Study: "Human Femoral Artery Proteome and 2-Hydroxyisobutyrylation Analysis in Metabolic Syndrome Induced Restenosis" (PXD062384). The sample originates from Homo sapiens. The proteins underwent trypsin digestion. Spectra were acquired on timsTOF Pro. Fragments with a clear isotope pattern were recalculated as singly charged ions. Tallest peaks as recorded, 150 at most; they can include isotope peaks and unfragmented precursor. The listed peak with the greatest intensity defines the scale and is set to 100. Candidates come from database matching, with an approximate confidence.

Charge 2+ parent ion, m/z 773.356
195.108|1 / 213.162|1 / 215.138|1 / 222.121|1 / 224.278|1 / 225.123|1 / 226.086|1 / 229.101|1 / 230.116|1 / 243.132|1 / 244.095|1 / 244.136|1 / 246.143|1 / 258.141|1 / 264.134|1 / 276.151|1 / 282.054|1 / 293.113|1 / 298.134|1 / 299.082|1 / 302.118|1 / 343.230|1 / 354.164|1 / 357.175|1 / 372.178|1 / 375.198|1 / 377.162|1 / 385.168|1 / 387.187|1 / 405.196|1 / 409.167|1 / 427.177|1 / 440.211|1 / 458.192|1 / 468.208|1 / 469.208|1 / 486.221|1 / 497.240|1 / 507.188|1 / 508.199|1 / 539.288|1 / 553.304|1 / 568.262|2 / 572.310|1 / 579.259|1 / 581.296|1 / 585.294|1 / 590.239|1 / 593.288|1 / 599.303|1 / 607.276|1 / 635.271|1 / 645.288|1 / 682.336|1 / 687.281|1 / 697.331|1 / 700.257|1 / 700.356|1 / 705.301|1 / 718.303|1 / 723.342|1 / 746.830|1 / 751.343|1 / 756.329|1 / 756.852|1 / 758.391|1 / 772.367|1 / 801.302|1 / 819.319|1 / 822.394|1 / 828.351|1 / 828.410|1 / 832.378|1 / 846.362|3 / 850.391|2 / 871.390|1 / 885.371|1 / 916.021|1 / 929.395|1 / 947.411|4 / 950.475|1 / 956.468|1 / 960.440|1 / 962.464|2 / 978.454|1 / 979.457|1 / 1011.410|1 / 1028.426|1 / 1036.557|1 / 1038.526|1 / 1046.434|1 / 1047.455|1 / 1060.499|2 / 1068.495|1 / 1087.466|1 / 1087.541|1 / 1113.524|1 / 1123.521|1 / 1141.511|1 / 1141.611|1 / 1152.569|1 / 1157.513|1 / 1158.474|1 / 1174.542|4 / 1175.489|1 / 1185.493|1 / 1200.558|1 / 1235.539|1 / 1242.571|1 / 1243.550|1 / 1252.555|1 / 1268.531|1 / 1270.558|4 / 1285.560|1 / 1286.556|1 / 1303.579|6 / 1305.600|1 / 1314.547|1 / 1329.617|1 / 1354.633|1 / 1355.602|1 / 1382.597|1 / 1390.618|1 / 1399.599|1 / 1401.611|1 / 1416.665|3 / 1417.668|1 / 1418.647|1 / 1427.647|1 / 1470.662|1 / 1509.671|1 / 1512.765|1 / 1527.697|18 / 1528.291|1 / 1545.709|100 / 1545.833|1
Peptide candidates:
1) EIENLTQQYEEK with a sodium ion in place of a proton (+21.982 Da); the site is not settled	fairly high, 90%
Source protein: Myosin-11 (MYH11, P35749); Position in protein: 1400-1411; Observed mass: 1544.697 Da
Ion assignments:
215.14 a(2)
225.12 b(2)-H2O
243.13 b(2)
244.14 b(2) 13C
354.16 b(3)-H2O
357.18 IEN internal
372.18 b(3)
409.17 y(3)-H2O
427.18 y(3)
468.21 b(4)-H2O
486.22 b(4)
579.26 y(9)-NH3++
581.30 b(5)-H2O
590.24 y(4)
599.30 b(5)
682.34 b(6)-H2O
700.36 b(6)
718.30 y(5)
828.35 y(6)-H2O
828.41 b(7)
846.36 y(6)
929.40 y(7)-H2O
947.41 y(7)
956.47 b(8)
1060.50 y(8)
1157.51 y(9)-NH3
1174.54 y(9)
1242.57 a(10)
1252.56 b(10)-H2O
1270.56 b(10)
1285.56 y(10)-H2O
1286.56 y(10)-NH3
1303.58 y(10)
1399.60 b(11)
1416.67 y(11)
1417.67 y(11) 13C
1545.71 p